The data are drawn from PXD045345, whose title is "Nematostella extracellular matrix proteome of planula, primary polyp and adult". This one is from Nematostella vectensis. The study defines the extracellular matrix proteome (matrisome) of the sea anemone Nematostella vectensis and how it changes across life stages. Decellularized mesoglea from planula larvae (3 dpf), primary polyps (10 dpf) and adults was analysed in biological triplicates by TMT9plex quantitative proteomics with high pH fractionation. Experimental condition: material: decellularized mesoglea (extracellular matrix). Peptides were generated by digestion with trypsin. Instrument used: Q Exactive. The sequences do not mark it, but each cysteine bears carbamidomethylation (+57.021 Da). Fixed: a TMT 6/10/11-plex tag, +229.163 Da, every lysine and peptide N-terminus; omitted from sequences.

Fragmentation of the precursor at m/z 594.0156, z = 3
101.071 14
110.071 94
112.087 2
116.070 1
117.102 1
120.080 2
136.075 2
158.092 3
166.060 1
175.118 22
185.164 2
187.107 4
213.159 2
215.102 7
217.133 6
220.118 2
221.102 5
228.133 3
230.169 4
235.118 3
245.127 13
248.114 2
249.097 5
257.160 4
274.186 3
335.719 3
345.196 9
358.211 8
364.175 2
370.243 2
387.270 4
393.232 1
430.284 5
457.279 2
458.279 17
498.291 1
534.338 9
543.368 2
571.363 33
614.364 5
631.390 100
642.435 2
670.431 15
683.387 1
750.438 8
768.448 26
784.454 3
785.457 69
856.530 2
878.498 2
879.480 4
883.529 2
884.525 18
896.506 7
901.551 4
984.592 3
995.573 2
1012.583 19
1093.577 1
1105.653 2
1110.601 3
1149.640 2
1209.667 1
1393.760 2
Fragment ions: 175.118: y1, 274.186: y2, 387.270: y3, 534.338: y4, 631.390: y5, 768.448: y6, 896.506: y7, 995.573: y8, 498.291: y8^2, 1110.601: y9, 1209.667: y10, 345.196: b1, 458.279: b2, 571.363: b3, 670.431: b4, 785.457: b5, 884.525: b6, 1012.583: b7, 1149.640: b8, 1393.760: b10, 158.092: y1-NH3, 257.160: y2-NH3, 370.243: y3-NH3, 614.364: y5-NH3, 879.480: y7-NH3, 1093.577: y9-NH3, 430.284: a2, 543.368: a3, 642.435: a4, 856.530: a6, 984.592: a7, 185.164: internal LV-CO, 187.107: internal VD-CO, 213.159: internal LV, 215.102: internal VD, 217.133: internal PF-CO, 228.133: internal VQ, 235.118: internal HP, 245.127: internal PF, 358.211: internal PFI, 457.279: internal PFIV, 101.071: Imm-Q, 110.071: Imm-H, 112.087: Imm-R-NH3, 120.080: Imm-F, 230.169: whole tag
Match: DILVDVQHPFIVR [99%]
Theoretical neutral mass: 1779.0246 Da
Matched intensity: 92%
Protein match: non-specific serine/threonine protein kinase (NEMVEDRAFT_v1g135493, A7SWM6)
Species: Nematostella vectensis
Neutral mass: 1779.025 Da